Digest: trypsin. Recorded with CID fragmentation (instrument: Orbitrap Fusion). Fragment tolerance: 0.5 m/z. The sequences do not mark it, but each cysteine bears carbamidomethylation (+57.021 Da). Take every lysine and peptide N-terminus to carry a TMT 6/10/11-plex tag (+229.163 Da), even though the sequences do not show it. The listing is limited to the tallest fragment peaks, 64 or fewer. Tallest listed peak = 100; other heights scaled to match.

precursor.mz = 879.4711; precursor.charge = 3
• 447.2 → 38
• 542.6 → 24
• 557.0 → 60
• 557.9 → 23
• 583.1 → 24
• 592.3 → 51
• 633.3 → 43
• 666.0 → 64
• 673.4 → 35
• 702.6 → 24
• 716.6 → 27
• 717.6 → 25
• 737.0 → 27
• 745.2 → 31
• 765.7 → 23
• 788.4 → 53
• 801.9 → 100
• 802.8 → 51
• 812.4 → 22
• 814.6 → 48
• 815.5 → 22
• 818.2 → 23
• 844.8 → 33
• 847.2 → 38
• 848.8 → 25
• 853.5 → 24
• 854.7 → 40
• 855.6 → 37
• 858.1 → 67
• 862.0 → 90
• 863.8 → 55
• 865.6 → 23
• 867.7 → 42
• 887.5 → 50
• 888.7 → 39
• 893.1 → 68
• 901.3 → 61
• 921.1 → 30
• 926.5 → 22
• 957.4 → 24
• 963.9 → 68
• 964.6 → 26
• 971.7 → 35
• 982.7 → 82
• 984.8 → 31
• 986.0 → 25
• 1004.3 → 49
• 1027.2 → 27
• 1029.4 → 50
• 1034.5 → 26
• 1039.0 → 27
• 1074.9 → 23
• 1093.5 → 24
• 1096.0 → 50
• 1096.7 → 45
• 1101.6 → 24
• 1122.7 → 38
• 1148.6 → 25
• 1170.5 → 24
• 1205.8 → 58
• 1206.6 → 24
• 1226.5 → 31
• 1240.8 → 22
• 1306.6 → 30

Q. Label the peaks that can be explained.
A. 447.2 = y4, 557.0 = b7^2, 666.0 = b9^2, 673.4 = y6, 716.6 = b10^2, 745.2 = b11^2, 788.4 = y7, 801.9 = b12^2, 887.5 = y8, 982.7 = b15^2, 1034.5 = y9, 1039.0 = b16^2, 1096.0 = b17^2, 1148.6 = y10, 1205.8 = y11, 1306.6 = y12

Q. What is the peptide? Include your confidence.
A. REIQEVQAFTGNFVDLISGQR, probability 0.99